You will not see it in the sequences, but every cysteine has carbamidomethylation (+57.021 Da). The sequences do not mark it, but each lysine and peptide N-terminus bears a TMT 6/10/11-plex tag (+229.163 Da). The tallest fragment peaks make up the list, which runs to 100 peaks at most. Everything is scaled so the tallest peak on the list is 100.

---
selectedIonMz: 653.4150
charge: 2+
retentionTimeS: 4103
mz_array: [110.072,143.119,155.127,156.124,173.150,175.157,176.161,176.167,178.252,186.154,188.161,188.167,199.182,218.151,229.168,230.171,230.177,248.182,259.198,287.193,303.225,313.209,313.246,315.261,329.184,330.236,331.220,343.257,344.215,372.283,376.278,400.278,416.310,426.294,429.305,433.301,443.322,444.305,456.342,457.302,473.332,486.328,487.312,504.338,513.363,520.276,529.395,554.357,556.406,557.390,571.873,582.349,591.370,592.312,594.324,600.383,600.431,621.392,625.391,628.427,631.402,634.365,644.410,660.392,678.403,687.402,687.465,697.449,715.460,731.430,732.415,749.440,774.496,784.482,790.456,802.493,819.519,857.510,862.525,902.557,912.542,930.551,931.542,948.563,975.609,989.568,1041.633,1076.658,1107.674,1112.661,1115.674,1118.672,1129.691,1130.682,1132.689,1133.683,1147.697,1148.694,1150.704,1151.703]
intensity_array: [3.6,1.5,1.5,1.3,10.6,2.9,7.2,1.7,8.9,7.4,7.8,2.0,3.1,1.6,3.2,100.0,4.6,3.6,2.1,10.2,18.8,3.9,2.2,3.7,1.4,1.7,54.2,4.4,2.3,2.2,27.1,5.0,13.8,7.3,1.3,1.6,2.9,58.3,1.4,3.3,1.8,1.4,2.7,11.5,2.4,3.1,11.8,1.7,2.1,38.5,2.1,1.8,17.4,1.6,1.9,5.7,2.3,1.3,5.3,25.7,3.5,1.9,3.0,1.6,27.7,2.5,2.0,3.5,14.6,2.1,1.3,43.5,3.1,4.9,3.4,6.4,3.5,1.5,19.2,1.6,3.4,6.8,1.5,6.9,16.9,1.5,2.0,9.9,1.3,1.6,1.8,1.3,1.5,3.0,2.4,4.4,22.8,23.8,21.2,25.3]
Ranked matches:
  TLIASSQK | 0.99
Formula: C52[13C]8H106N12[15N]2O17; Calculated mass: 1304.8069 Da; Precursor error: +6.5 ppm; Backbone bonds with an ion: 7 of 7; Protein match: siroheme decarboxylase (Dhaf_3349, B8G2L7)
Ions assigned: intact tag at 230.171 | a1 at 303.225 | b1 at 331.220 | y1 at 376.278 | a2 at 416.310 | b2-H2O at 426.294 | b2 at 444.305 | y2-H2O at 486.328 | y2-NH3 at 487.312 | y2 at 504.338 | a3 at 529.395 | b3 at 557.390 | y3 at 591.370 | a4 at 600.431 | b4 at 628.427 | precursor-H2O 2+ at 644.410 | y4-H2O at 660.392 | y4 at 678.403 | a5 at 687.465 | b5-H2O at 697.449 | b5 at 715.460 | y5-H2O at 731.430 | y5-NH3 at 732.415 | y5 at 749.440 | a6 at 774.496 | b6-H2O at 784.482 | b6 at 802.493 | y6 at 862.525 | a7 at 902.557 | b7-H2O at 912.542 | b7 at 930.551 | y7 at 975.609

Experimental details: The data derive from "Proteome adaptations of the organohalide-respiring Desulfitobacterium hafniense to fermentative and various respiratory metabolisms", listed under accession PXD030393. The origin of the sample is Desulfitobacterium hafniense DCB-2. Sample details: strain: DCB-2; material: cells; extract: OFF-Gel peptide fraction; fraction: 12. Enzymatic digestion was performed using trypsin. Which instrument and fragmentation? Orbitrap Fusion Lumos and HCD.